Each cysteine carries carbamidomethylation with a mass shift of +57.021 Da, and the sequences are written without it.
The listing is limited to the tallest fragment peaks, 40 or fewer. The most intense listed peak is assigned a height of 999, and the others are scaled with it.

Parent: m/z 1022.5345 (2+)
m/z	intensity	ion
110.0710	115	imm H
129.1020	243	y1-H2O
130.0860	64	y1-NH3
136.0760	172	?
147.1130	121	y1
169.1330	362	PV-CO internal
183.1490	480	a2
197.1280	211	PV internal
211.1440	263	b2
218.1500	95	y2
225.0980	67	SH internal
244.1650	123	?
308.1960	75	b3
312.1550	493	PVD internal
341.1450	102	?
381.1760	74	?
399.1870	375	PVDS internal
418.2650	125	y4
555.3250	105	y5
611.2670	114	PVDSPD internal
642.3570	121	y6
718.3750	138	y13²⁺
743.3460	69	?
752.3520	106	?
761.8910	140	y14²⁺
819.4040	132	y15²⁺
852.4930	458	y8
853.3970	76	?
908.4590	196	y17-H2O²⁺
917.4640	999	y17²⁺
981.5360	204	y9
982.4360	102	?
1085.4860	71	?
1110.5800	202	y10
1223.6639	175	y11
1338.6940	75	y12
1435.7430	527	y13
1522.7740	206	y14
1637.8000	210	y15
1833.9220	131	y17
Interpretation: PIPVDSPDLEEPLSHSIAK
Reliability: almost certain
Modifications: none | Chemical formula: C91H146N22O31 | Matched intensity: 89% | Bonds covered: 15 of 18 | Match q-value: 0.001

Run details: Protease used: trypsin. What were the spectra measured on? Q Exactive HF-X.